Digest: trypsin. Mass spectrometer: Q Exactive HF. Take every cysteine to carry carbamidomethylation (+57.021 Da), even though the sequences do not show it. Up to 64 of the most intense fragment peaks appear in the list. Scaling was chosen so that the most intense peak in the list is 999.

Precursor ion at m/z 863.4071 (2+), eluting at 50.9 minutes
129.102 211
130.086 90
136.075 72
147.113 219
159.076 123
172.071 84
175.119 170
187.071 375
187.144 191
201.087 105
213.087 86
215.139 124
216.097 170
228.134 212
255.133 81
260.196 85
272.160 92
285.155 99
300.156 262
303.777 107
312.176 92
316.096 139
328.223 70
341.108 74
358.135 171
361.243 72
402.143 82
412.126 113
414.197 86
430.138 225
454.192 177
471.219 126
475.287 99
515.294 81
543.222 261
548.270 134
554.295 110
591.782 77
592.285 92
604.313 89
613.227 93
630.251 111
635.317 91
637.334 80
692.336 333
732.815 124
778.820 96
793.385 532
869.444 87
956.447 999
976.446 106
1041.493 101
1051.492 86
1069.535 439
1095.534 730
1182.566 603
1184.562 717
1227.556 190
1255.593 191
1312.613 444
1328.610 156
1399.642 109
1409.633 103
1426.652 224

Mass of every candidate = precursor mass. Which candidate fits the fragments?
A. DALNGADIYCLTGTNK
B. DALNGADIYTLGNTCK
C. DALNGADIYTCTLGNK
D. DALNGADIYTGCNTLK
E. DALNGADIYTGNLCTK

DALNGADIYTGCNTLK, listed as D. The number of matched b and y ions is 12 for A, 13 for B, 13 for C, 17 for D and 14 for E.

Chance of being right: 99%
Annotated peaks:
y1-H2O+	129.102
y1-NH3+	130.086
Y immonium	136.075
y1+	147.113
a2+	159.076
internal NG	172.071
b2+	187.071
internal TL-CO	187.144
internal TL	215.139
internal NT	216.097
internal LN	228.134
y2+	260.196
a3+	272.160
internal LNG	285.155
b3+	300.156
internal NGAD	358.135
y3+	361.243
b4+	414.197
b5-NH3+	454.192
b5+	471.219
y4+	475.287
y5+	635.317
y6+	692.336
y7+	793.385
y8+	956.447
y9+	1069.535
y10+	1184.562
y11+	1255.593
y12+	1312.613
y13-NH3+	1409.633
y13+	1426.652